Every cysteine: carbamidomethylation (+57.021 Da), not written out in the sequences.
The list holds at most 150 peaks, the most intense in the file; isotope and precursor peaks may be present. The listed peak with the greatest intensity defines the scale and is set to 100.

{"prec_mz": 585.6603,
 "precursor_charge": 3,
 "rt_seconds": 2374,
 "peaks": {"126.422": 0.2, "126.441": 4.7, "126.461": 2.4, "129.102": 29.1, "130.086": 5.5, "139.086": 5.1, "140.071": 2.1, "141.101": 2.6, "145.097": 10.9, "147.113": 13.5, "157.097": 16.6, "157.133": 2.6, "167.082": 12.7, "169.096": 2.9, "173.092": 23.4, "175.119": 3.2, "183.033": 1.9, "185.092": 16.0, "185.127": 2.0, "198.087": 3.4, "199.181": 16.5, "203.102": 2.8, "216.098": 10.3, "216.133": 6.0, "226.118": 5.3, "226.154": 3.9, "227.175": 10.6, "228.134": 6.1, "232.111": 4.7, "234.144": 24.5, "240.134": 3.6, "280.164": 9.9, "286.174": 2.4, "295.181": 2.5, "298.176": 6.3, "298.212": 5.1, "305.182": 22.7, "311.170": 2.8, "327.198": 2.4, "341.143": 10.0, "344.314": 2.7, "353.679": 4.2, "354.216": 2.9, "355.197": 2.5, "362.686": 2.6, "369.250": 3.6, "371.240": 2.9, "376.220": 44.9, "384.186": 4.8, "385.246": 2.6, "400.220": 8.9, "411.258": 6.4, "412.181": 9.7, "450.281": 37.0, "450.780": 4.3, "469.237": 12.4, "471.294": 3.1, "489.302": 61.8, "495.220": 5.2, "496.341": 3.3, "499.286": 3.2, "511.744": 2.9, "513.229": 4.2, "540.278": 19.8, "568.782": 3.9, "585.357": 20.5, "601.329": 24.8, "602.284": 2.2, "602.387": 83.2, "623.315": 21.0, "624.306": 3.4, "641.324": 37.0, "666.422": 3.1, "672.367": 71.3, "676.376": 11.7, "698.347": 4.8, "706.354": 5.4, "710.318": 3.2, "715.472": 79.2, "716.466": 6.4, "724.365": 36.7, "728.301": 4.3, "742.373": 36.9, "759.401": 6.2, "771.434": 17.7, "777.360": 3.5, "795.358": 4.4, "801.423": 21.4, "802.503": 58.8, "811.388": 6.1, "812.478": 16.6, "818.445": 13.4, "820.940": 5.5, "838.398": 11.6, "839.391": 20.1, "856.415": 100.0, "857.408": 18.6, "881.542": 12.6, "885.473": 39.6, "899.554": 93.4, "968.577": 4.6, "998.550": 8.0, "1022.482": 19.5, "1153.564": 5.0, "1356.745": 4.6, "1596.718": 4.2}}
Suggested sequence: KPQDATTNPSLILAASK
Reliability: 99%
Modifications: none
Chemical formula: C76H131N21O26
Calculated monoisotopic mass: 1753.9574 Da
Bond coverage: 15 of 16
Protein: Transaldolase (SMACR_05032, A0A8S9A325)
Location: 29-45
Precursor neutral mass: 1753.959 Da
Cleavage: one end was not made by the enzyme
Order not shown by the fragments: K1-P2
Identified fragments: y_1 +K = 147.113, y_2 +S = 234.144, y_3 +A = 305.182, y_4 +A = 376.220, y_5 +L = 489.302, y_6 +I = 602.387, y_7 +L = 715.472, y_8 +S = 802.503, y_9 +P = 899.554, y_9^2 = 450.281, b_2 +KP = 226.154, b_3 +Q = 354.216, b_4 +D = 469.237, b_5 +A = 540.278, b_6 +T = 641.324, b_7 +T = 742.373, b_8 +N = 856.415, y_1-18 = 129.102, y_1-17 = 130.086, y_2-18 = 216.133, y_5-18 = 471.294, y_9-18 = 881.542, b_3-17^2 = 169.096, b_4-18^2 = 226.118, b_6-18 = 623.315, b_7-18 = 724.365, b_7-18^2 = 362.686, b_8-18 = 838.398, b_8-17 = 839.391, b_10-18 = 1022.482, b_10-18^2 = 511.744, b_11-17^2 = 568.782, internal AT-28 = 145.097, internal PS-28 = 157.097, internal LA-28 = 157.133, internal PS-18 = 167.082, internal AT = 173.092, internal PS = 185.092, internal LA = 185.127, internal TN-18 = 198.087, internal LI-28 = 199.181, internal TT = 203.102, internal TN = 216.098, internal LI = 227.175, internal PSL-18 = 280.164, internal PSL = 298.176, internal ILA = 298.212, internal PQD = 341.143, internal ILAA = 369.250, internal PSLI = 411.258, internal PQDA = 412.181, internal PQDAT = 513.229, y_9^2 isotope = 450.780

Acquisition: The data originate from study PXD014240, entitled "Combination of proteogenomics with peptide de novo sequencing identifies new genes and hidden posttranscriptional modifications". The analysed material came from Sordaria macrospora. Digestion: trypsin.